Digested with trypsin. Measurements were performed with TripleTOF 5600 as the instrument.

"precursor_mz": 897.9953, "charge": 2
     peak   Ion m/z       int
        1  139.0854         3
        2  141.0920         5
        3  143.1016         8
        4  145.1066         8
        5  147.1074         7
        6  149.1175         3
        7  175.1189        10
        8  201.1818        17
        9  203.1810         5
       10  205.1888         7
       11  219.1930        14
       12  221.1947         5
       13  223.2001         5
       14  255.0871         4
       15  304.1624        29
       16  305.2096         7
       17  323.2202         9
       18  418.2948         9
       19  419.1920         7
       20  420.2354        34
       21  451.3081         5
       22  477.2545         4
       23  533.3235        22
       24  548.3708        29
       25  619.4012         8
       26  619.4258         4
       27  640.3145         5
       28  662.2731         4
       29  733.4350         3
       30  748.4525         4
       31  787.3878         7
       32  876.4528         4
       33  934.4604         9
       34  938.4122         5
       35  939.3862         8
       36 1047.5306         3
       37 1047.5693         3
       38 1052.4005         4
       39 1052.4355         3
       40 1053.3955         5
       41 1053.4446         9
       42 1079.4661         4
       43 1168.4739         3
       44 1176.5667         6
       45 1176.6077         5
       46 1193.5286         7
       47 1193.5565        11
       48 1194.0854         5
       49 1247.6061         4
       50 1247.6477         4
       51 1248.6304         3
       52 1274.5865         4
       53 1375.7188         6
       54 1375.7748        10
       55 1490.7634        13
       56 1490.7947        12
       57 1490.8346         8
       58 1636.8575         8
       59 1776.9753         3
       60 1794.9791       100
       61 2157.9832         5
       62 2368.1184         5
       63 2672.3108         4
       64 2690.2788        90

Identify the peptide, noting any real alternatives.
(itraq8)-N(deam)GYFFLEAPK(itraq8)
ID confidence: very high

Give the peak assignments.
cleaved tag	305.2096
b1	420.2354
y1	451.3081
b2	477.2545
y2	548.3708
y3	619.4012
b3	640.3145
y4	748.4525
b4	787.3878
b5	934.4604
b6	1047.5306
b7	1176.6077
b8	1247.6061
y9	1375.7748
precursor	1794.9791

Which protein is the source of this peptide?
Pistil-specific extensin-like protein (Ahy_B03g063206, A0A444ZWM9), residues 197 to 206 (not unique: other genes encoding it, 1).

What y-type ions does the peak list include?
y1, y2, y3, y4 and y9.

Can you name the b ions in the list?
b1, b2, b3, b4, b5, b6, b7 and b8.

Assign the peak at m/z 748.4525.
m/z: 748.4525 | Ion: y4 | Description: the last 4 residues (EAPK), charge 1+